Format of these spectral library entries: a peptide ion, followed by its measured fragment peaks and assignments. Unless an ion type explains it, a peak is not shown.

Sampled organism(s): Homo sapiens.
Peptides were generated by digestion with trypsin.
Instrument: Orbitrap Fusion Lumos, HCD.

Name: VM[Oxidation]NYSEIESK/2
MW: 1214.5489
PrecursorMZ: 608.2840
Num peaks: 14
129.103 100 y1-H2O
130.087 36 y1-NH3
136.076 40 imm Y
147.113 69 y1
183.113 13 b2-CH4SO
234.146 21 y2
247.111 14 b2
345.176 9 y3-H2O
363.190 7 y3
476.270 10 y4
576.282 10 p-CH4SO(2+)
692.352 20 y6
855.411 17 y7
969.455 34 y8
ID confidence: confident